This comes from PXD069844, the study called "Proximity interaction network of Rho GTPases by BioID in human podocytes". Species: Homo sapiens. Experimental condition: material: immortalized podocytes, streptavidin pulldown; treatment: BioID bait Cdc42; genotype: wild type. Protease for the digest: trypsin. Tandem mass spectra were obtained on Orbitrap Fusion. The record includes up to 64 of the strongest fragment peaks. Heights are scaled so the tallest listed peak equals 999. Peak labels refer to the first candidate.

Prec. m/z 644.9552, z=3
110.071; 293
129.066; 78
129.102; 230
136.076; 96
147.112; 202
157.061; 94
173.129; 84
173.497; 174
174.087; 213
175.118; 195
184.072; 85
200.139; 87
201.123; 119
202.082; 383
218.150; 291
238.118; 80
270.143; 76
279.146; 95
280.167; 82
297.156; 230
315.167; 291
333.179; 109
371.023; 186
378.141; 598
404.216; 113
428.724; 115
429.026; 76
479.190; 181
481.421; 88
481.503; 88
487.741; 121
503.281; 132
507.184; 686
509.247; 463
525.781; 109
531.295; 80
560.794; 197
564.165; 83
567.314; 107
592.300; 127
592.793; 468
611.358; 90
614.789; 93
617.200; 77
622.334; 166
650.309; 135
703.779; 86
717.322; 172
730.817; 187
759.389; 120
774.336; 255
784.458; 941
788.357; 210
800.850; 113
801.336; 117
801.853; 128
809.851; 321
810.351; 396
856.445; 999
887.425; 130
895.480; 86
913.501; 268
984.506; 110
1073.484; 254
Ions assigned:
y7	856.445
y4	509.247
y14++ isotope	810.351
b2	202.082
y14++	809.851
immonium H	110.071
b3	315.167
y13++	774.336
b3-H2O	297.156
a2	174.087
y1	175.118
y12++	730.817
y5	622.334
y11++	650.309
y6	759.389
y14-NH3++	801.336
y7++	428.724
y14-H2O++	800.850
y8	984.506
immonium Y	136.076
y10++	614.789
b2-H2O	184.072
Candidate: NSIASC(cm)ADEQPHIGNYR
ID confidence: almost certain
Also possible: -
Modifications: carboxymethylation on C6
Chemical formula: C79H121N25O30S
Share of listed intensity explained: 41%
Cleavages seen: 12 of 16
Protein match: MAP/microtubule affinity-regulating kinase 3 (MARK3, P27448)